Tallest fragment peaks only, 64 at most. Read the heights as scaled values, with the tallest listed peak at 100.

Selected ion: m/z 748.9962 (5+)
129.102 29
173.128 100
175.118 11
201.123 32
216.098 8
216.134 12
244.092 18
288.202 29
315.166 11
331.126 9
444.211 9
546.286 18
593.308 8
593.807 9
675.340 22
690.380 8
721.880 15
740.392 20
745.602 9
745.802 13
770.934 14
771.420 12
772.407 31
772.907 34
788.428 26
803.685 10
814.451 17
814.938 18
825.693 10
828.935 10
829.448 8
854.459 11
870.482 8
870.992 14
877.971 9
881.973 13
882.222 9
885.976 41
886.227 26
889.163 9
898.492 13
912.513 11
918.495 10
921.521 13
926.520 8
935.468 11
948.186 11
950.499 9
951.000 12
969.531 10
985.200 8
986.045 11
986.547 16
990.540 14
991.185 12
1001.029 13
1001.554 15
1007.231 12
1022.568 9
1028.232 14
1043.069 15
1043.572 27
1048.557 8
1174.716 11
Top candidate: SLNESKIEIERLQSLTENLTKEHLM(+15.99)LEEELR
How sure: almost certain, 99%
Theoretical neutral mass: 3739.9302 Da
Bonds covered: 20 of 30
Measured neutral mass: 3739.945 Da
Peaks accounted for: 173.128 a2+; 175.118 y1+; 201.123 b2+; 288.202 y2+; 315.166 b3+; 444.211 b4+; 546.286 y4+; 593.308 y9++; 593.807 y9++ isotope; 675.340 y5+; 721.880 y11++; 745.602 p-NH3^5; 745.802 p-NH3^5 isotope; 770.934 b13++; 772.407 b7+; 788.428 y6+; 814.451 b14++; 828.935 y13++; 870.992 b15++; 885.976 y14++; 898.492 b23+++; 912.513 b16-H2O++; 918.495 y15-CH4SO++; 921.521 b16++; 935.468 y7+; 950.499 y15++; 951.000 y15++ isotope; 985.200 b25+++; 986.045 b17++; 986.547 b17++ isotope; 990.540 y24+++; 1001.029 y16++; 1028.232 y25+++; 1043.069 b18++; 1043.572 b18++ isotope; 1048.557 y17-H2O++

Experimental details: Organism of origin: Homo sapiens. Experimental condition: clinical group: histologically normal; time: fetal; material: gut; extract: basic reversed-phase peptide fractionation; method: basic reversed-phase fractionation, LTQ Orbitrap Elite; fraction: 17. Proteins were cut into peptides with trypsin. MS2 fragmentation method: HCD.